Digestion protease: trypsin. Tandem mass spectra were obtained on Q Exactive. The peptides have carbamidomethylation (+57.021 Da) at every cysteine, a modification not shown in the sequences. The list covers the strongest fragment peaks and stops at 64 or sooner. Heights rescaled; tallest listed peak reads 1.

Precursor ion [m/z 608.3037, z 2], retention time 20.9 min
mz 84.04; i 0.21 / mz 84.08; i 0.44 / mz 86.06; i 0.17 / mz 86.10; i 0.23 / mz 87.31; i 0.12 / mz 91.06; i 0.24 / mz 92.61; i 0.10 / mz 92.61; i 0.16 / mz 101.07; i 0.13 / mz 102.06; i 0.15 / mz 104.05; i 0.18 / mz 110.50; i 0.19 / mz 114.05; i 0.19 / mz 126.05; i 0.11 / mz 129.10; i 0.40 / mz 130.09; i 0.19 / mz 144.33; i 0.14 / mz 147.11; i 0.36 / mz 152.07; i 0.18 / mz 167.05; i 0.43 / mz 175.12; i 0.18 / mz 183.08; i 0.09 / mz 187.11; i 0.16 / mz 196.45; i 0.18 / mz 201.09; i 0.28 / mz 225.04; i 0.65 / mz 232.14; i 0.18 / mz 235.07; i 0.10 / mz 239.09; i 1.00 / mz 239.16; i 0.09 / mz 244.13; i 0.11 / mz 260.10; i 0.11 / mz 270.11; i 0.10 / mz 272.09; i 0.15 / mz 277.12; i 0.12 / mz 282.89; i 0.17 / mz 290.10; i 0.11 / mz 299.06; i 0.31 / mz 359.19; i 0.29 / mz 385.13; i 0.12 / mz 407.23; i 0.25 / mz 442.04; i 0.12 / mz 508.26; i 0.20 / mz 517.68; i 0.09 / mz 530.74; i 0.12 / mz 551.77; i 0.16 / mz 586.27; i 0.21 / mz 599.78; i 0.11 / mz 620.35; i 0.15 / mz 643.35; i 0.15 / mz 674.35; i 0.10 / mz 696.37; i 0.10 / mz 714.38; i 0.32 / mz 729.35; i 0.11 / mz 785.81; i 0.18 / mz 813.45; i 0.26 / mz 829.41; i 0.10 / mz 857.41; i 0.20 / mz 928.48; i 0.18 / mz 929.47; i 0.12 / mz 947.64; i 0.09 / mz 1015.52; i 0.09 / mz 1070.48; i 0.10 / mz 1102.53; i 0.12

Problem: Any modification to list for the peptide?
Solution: Yes. What should be reported: acetylation on the N-terminus.

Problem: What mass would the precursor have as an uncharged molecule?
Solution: It comes to 1214.593 Da, via (m/z − 1.00728) × 2.

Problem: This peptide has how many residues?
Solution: The peptide is 11 residues long.

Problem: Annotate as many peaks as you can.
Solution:
  147.11 y1
  359.19 y3
  643.35 y5
  714.38 y6
  813.45 y7
  407.23 y7^2+
  928.48 y8
  1015.52 y9
  508.26 y9^2+
  1102.53 y10
  551.77 y10^2+
  114.05 b1
  201.09 b2
  729.35 b7
  857.41 b8
  129.10 y1-H2O
  130.09 y1-NH3
  244.13 y2-H2O
  696.37 y6-H2O
  183.08 b2-H2O
  270.11 b3-H2O
  385.13 b4-H2O
  86.06 a1
  829.41 a8
  599.78 precursor-NH3^2+
  272.09 SSD-H2O internal
  290.10 SSD internal
  84.04 imm(Q-NH3)
  84.08 imm(K-NH3)
  101.07 imm(Q)

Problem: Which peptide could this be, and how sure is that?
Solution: (ac)-ASSDVARQPDK
Confidence in the match: very strong

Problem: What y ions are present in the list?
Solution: y1, y3, y5, y6, y7, y8, y9 and y10.